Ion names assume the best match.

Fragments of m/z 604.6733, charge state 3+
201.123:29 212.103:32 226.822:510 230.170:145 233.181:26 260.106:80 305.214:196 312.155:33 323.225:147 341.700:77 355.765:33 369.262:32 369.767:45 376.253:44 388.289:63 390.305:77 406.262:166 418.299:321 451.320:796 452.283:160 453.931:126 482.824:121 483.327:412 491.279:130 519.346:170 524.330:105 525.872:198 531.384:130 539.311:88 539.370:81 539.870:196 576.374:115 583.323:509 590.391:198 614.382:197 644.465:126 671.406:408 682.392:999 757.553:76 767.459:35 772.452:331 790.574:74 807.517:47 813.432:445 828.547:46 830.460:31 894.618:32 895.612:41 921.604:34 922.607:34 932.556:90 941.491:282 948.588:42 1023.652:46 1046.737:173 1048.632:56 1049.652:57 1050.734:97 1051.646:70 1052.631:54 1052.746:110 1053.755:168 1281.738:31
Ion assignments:
m/z 451.32: y1
m/z 614.38: y2
m/z 671.41: y3
m/z 772.45: y4
m/z 452.28: b1
m/z 583.32: b2
m/z 682.39: b3
m/z 813.43: b4
m/z 941.49: b5
m/z 201.12: internal VT
m/z 260.11: internal MQ
m/z 305.21: cleaved tag
Peptide candidates: {"[TMTpro]-FMVMQVTGYK[TMTpro]": 0.99}
Monoisotopic mass: 1810.9971 Da; Precursor mass error: +0.5 ppm; Bonds covered: 9 of 9; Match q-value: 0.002; Order not shown by the fragments: none

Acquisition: The protease used was trypsin. Acquisition was done on Orbitrap Fusion Lumos.